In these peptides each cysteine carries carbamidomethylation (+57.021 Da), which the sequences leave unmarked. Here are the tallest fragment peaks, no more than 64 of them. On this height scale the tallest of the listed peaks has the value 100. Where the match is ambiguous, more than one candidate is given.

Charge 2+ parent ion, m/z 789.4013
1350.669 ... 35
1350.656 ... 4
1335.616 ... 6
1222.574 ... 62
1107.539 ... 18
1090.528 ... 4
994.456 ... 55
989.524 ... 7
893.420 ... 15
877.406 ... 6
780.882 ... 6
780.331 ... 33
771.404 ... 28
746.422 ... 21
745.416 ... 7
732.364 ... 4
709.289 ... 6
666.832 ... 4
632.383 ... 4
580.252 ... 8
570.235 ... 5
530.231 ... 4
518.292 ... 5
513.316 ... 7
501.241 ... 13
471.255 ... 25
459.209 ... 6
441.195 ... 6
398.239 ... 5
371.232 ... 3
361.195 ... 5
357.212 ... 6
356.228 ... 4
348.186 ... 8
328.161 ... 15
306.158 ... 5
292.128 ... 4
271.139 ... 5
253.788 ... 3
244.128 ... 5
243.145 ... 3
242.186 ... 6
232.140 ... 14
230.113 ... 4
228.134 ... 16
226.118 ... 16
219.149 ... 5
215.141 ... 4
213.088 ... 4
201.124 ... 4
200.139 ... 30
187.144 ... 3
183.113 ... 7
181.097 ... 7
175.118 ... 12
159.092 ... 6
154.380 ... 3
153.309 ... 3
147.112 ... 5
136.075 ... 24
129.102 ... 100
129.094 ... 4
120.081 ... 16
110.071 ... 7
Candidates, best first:
1. NLKDITIAEGCSTR | almost certain
Precursor mass error: +0.1 ppm | Explained intensity: 46% | Bonds covered: 9 of 13 | Organism: Nematostella vectensis | Neutral mass: 1576.788 Da | Order not shown by the fragments: N1-L2, G10-T13
Marked peaks: 175.118: y1 | 580.252: y5 | 709.289: y6 | 780.331: y7 | 893.420: y8 | 994.456: y9 | 1107.539: y10 | 1222.574: y11 | 1350.669: y12 | 228.134: b2 | 356.228: b3 | 471.255: b4 | 1090.528: y10-NH3 | 666.832: y12-H2O++ | 200.139: a2 | 780.882: precursor-NH3++ | 187.144: int IT-CO | 215.141: int IT | 242.186: int LK | 244.128: int KD | 357.212: int LKD

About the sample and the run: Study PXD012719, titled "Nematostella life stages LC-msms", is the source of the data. Material from Nematostella vectensis was analysed. Protein digestion was performed with trypsin. Instrument used: Q Exactive. The software merged each recognised isotope cluster into one peak at charge 1.